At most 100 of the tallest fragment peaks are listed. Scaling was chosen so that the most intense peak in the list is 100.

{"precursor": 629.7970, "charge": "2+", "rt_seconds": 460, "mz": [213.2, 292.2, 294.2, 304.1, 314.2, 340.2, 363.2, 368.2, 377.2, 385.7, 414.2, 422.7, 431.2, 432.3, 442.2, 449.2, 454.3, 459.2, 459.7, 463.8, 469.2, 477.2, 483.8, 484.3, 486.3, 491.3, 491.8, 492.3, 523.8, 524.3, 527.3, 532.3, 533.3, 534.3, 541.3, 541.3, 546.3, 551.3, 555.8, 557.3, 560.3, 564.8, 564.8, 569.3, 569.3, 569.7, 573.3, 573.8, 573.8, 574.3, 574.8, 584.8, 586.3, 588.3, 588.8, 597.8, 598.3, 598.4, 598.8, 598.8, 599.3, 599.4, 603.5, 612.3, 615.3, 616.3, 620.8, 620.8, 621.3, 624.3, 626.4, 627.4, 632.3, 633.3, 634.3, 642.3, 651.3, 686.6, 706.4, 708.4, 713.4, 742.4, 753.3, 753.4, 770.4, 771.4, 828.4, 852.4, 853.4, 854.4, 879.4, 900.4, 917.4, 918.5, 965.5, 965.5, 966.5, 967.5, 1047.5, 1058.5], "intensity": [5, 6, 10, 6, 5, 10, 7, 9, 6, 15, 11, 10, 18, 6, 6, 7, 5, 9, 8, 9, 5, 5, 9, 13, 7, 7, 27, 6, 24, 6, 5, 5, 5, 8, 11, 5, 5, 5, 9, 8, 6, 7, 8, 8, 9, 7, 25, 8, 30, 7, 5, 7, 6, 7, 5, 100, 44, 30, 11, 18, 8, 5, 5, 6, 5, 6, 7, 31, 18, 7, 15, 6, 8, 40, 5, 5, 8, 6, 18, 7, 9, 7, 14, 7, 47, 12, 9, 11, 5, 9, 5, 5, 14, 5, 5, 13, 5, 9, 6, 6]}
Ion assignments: y2 +M(+15.99)K = 294.2, y3 +H = 431.2, y4 +D = 546.3, y5 +S = 633.3, y6 +H = 770.4, y6(2+) = 385.7, y7 +F = 917.4, y7(2+) = 459.2, y8(2+) +E = 523.8, y9(2+) +V = 573.3, b2 +IV = 213.2, b5 +EFH = 626.4, b6 +S = 713.4, b7 +D = 828.4, b8 +H = 965.5, y3-NH3 = 414.2, y5-H2O = 615.3, y5-NH3 = 616.3, y6-NH3 = 753.3, y7-NH3 = 900.4, a3 = 314.2, a5 = 598.3, prec-H2O(2+) = 620.8, y3 iso1 = 432.3, b5 iso1 = 627.4, y5 iso1 = 634.3, y6 iso1 = 771.4, y7 iso1 = 918.5, b8 iso1 = 966.5
Peptide: IVEFHSDHM(+15.99)K (99%)
PTMs: oxidation on M9
Calculated mass: 1257.5812 Da
Share of listed intensity explained: 38%
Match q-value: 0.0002
Source protein: Pyruvate decarboxylase isozyme 1 (PDC1, P06169)
Measured neutral mass: 1257.579 Da

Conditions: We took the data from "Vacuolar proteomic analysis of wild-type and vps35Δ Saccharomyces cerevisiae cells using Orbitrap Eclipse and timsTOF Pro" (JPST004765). The sample derives from Saccharomyces cerevisiae. Sample details: strain: BY4741; material: isolated vacuoles; genotype: wild type; time: stationary phase. Peptides were produced with trypsin as the protease. Expect fragment mass errors of up to 0.5 m/z.